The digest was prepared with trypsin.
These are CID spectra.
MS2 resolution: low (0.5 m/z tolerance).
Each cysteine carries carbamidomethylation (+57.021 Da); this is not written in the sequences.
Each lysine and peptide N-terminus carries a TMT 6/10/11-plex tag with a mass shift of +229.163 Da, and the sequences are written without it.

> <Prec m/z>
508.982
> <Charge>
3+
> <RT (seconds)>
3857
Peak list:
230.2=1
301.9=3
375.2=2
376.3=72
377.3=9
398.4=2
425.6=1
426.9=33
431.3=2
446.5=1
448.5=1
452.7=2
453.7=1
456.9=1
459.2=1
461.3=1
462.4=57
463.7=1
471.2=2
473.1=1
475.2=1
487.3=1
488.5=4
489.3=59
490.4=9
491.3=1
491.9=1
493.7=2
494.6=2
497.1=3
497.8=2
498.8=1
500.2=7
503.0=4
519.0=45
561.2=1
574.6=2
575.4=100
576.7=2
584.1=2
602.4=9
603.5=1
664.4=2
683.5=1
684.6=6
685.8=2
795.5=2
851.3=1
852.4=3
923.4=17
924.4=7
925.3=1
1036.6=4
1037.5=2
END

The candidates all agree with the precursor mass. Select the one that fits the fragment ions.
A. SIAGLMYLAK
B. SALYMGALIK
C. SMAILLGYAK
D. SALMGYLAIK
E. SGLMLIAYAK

B (SALYMGALIK). Ion types: b and y; matched: 1 for A, 10 for B, 3 for C, 4 for D and 3 for E.

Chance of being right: 0.90
Fragment assignments: 301.9 y3^2, 376.3 y1, 377.3 y1 M+1, 426.9 b6^2, 462.4 b7^2, 489.3 y2, 490.4 y2 M+1, 503.0 precursor-H2O^3, 519.0 b8^2, 575.4 b9^2, 602.4 y3, 603.5 y3 M+1, 664.4 b4, 795.5 b5, 852.4 b6, 923.4 b7, 924.4 b7 M+1, 1036.6 b8, 1037.5 b8 M+1